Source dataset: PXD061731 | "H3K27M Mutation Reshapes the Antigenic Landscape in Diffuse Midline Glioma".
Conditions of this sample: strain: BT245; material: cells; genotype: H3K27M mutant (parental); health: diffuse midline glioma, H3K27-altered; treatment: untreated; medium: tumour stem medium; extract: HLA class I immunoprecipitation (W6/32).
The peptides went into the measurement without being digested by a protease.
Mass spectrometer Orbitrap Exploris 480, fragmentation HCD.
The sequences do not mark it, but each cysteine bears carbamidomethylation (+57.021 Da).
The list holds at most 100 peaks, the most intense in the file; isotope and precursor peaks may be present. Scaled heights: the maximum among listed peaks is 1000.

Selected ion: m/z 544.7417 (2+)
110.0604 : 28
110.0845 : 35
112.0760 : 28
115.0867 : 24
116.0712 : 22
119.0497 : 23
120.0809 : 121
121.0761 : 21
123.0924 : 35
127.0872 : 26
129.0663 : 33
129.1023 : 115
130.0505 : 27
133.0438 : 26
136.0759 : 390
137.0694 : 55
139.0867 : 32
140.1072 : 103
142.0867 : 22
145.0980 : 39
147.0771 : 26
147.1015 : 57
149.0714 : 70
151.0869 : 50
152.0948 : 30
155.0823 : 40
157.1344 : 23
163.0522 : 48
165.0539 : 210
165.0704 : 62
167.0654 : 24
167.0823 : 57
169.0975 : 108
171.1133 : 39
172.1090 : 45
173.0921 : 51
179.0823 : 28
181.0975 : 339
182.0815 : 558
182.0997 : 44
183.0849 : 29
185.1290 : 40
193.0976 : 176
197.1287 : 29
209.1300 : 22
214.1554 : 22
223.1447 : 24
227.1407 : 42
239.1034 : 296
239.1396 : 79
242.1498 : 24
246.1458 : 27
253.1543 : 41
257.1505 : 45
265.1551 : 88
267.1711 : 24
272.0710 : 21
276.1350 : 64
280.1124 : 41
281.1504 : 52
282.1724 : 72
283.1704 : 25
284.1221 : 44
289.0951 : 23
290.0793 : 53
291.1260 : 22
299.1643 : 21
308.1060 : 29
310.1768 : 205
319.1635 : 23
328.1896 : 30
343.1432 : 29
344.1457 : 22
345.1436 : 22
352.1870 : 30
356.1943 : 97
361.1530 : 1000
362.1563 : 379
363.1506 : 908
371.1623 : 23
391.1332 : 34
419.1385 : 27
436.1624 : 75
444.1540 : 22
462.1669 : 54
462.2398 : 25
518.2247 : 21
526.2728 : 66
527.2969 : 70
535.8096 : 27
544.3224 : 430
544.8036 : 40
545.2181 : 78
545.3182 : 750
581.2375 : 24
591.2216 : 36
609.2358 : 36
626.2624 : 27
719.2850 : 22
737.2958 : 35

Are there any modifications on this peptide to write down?
Nope.

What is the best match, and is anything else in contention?
ATECFQLGY
Conf.: very high, 99%

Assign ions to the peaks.
120.08 is imm F | 133.04 is imm C(cam) | 136.08 is imm Y | 145.10 is a2 | 155.08 is b2-H2O | 173.09 is b2 | 182.08 is y1 | 183.08 is y1 M+1 | 239.10 is y2 | 284.12 is b3-H2O | 352.19 is y3 | 444.15 is b4-H2O | 462.17 is b4 | 462.24 is y4-H2O | 581.24 is a5 | 591.22 is b5-H2O | 609.24 is b5 | 719.29 is b6-H2O | 737.30 is b6

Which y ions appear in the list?
y1, y2 and y3.

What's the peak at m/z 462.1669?
The ion observed at m/z 462.1669 is b4. It represents the first 4 residues (ATEC), charge 1+.

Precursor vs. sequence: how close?
m/z (calc) = 544.7395; error = +4.0 ppm.